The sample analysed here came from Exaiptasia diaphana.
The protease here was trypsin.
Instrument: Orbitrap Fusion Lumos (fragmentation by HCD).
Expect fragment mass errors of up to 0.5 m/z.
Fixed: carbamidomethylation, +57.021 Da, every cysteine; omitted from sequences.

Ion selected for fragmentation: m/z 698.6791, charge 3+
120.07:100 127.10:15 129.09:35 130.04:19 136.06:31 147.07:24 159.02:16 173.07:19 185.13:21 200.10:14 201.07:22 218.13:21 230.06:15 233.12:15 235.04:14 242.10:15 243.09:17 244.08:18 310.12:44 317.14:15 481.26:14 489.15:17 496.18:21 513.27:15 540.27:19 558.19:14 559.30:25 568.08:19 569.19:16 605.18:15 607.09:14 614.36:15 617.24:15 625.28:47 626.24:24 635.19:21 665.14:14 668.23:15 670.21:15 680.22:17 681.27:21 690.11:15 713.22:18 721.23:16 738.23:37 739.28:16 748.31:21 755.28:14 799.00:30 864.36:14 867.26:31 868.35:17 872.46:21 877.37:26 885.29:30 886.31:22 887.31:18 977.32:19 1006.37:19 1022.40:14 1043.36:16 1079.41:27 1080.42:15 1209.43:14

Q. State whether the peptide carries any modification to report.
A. Modifications to report: none.

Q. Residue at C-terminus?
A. That is lysine (K).

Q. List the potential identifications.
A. GPSLFHLDPSGTFIEYDAK
Probability correct: 99%
Alternative assignments: none close

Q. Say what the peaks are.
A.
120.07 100 imm. F
127.10 15 a2
129.09 35 y1-H2O
130.04 19 unassigned
136.06 31 imm. Y
147.07 24 y1
159.02 16 unassigned
173.07 19 unassigned
185.13 21 unassigned
200.10 14 y2-H2O
201.07 22 y2-NH3
218.13 21 y2
230.06 15 unassigned
233.12 15 unassigned
235.04 14 unassigned
242.10 15 b3
243.09 17 unassigned
244.08 18 unassigned
310.12 44 unassigned
317.14 15 unassigned
481.26 14 unassigned
489.15 17 unassigned
496.18 21 y4
513.27 15 unassigned
540.27 19 unassigned
558.19 14 unassigned
559.30 25 unassigned
568.08 19 unassigned
569.19 16 unassigned
605.18 15 b12(2+) or y11-H2O(2+)
607.09 14 unassigned
614.36 15 y11(2+)
617.24 15 unassigned
625.28 47 y5
626.24 24 y5 isotope
635.19 21 unassigned
665.14 14 unassigned
668.23 15 unassigned
670.21 15 unassigned
680.22 17 unassigned
681.27 21 unassigned
690.11 15 unassigned
713.22 18 unassigned
721.23 16 y6-NH3
738.23 37 y6
739.28 16 y6 isotope
748.31 21 unassigned
755.28 14 unassigned
799.00 30 unassigned
864.36 14 unassigned
867.26 31 b8
868.35 17 b8 isotope
872.46 21 b16-H2O(2+)
877.37 26 unassigned
885.29 30 y7
886.31 22 unassigned
887.31 18 unassigned
977.32 19 unassigned
1006.37 19 unassigned
1022.40 14 unassigned
1043.36 16 y9
1079.41 27 unassigned
1080.42 15 unassigned
1209.43 14 unassigned

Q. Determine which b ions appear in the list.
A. b3 and b8.

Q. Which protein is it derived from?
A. Proteasome subunit alpha type (A0A913XI69), residues 150 to 168.

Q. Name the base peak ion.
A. Peak m/z 120.07 -> imm. F: the immonium ion of phenylalanine.